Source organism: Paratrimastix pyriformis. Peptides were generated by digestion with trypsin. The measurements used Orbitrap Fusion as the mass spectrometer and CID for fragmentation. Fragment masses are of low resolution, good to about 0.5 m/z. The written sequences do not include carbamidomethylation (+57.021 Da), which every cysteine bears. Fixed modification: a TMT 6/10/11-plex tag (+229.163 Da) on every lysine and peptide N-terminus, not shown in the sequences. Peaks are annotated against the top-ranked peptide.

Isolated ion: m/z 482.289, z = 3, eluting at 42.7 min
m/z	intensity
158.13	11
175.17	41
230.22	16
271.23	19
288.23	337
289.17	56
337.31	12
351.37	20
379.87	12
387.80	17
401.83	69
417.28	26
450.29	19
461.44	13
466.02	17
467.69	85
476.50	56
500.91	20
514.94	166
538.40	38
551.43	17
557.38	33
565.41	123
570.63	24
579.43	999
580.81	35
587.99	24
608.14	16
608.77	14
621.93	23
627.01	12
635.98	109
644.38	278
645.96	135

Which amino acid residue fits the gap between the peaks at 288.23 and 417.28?
Difference 129.05, in line with glutamate (E) (residue mass 129.04).

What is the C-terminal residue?
Arginine, written R.

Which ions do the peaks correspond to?
175.17 = y1 +R | 288.23 = y2 +I | 417.28 = y3 +E | 351.37 = b2++ +NK | 401.83 = b3++ +T | 514.94 = b5++ +PE | 579.43 = b6++ +E | 635.98 = b7++ +I | 476.50 = p-H2O+++

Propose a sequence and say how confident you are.
NKTPEEIR (confidence 0.99)

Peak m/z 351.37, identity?
m/z 351.37 is identified as b2++, representing the first 2 residues (NK), charge 2+.

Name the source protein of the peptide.
WSKP1 protein (PAPYR_6007, A0ABQ8UGE2), residues 134 to 141.

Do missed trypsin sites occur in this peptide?
Cleavage was missed after K2, for a total of 1.

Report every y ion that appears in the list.
y1, y2 and y3.